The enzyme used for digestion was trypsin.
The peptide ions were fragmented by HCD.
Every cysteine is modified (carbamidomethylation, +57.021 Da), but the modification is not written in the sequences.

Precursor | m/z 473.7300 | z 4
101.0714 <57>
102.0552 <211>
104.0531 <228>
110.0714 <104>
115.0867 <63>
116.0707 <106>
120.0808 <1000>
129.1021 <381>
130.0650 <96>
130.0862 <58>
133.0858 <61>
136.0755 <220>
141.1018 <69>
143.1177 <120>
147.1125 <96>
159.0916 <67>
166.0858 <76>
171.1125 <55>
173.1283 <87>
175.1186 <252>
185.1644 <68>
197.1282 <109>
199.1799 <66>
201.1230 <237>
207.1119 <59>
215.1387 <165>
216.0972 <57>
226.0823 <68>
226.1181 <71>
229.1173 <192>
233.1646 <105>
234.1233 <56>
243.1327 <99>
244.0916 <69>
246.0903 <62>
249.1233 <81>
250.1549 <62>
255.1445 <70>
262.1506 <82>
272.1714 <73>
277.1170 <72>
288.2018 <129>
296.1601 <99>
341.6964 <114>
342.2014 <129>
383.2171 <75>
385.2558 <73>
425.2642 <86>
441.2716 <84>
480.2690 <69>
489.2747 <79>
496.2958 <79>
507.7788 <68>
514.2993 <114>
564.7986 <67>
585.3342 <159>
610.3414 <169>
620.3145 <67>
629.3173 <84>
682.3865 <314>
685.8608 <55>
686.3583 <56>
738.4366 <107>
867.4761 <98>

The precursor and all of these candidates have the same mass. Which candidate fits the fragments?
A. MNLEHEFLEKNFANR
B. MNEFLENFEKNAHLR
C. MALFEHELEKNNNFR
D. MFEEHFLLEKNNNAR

Chosen: B (MNEFLENFEKNAHLR).

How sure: 90%
Fragment ions:
102.0552,imm. E
104.0531,imm. M
110.0714,imm. H
120.0808,imm. F
175.1186,y1
246.0903,b2
288.2018,y2
425.2642,y3
496.2958,y4
507.7788,y8^2+
564.7986,y9^2+
610.3414,y5
620.3145,y10-H2O^2+
629.3173,y10^2+
685.8608,y11^2+
686.3583,y11^2+ 13C
738.4366,y6
867.4761,y7